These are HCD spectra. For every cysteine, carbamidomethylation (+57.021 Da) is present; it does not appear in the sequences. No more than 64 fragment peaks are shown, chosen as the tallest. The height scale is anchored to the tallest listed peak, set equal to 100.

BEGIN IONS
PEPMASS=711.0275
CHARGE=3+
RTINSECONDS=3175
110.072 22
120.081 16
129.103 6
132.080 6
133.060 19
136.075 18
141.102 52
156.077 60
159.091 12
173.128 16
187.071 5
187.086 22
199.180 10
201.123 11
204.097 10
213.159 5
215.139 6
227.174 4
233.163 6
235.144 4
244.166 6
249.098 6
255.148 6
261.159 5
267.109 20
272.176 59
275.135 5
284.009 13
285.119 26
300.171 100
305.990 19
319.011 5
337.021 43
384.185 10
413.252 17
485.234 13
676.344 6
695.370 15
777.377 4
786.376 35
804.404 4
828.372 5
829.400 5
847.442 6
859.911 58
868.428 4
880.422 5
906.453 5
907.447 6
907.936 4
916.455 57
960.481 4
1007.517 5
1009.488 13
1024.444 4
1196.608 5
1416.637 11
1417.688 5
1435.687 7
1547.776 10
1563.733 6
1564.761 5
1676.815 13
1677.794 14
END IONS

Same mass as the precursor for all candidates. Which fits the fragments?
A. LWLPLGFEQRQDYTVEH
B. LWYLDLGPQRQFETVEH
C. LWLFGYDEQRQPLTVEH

C, sequence LWLFGYDEQRQPLTVEH. The b and y ion matches total 9 for A, 7 for B and 12 for C.

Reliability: almost certain, 99%
Identified fragments:
156.08 → y(1)
285.12 → y(2)
384.19 → y(3)
485.23 → y(4)
695.37 → y(6)
676.34 → y(11)(2+)
786.38 → y(13)(2+)
859.91 → y(14)(2+)
916.46 → y(15)(2+)
1009.49 → y(16)(2+)
300.17 → b(2)
413.25 → b(3)
267.11 → y(2)-H2O
777.38 → y(13)-H2O(2+)
907.45 → y(15)-H2O(2+)
907.94 → y(15)-NH3(2+)
272.18 → a(2)
173.13 → TV-CO internal
201.12 → TV internal
215.14 → LT internal
233.16 → LF-CO internal
261.16 → LF internal
110.07 → imm(H)
120.08 → imm(F)
136.08 → imm(Y)
159.09 → imm(W)